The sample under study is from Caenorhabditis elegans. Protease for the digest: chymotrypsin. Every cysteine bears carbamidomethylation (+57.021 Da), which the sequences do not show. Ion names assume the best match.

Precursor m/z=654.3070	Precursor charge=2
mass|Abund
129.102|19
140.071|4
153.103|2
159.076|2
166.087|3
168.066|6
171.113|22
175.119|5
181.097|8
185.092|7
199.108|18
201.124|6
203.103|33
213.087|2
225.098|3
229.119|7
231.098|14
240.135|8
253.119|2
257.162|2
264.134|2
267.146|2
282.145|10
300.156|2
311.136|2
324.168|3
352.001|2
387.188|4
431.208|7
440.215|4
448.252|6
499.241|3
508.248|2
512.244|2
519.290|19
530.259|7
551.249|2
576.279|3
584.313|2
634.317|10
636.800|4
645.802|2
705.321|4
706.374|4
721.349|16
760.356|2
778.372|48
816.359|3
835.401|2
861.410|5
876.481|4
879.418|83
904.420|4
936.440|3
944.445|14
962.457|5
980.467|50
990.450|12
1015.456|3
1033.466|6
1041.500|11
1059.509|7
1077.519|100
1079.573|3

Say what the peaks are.
int TG (159.076); int PT-CO (171.113); y1+ (175.119); int PT-H2O (181.097); int PT (199.108); a2+ (203.103); b2-H2O+ (213.087); b2+ (231.098); y2-NH3+ (257.162); a3+ (300.156); y9-H2O++ (431.208); y9++ (440.215); y4+ (448.252); y5+ (519.290); y11-H2O++ (530.259); y6+ (634.317); precursor-NH3++ (645.802); y7+ (721.349); y8-H2O+ (760.356); y8+ (778.372); y9-H2O+ (861.410); y9+ (879.418); y10-H2O+ (962.457); y10+ (980.467); y11-H2O+ (1059.509); y11+ (1077.519)

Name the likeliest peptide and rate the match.
TEPTTGSDASSVR 99%

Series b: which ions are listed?
b2.

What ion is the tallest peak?
You are looking at y11+ at m/z 1077.519, which corresponds to the last 11 residues (PTTGSDASSVR), charge 1+.

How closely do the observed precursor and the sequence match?
-0.5 ppm, based on a calculated m/z of 654.3073.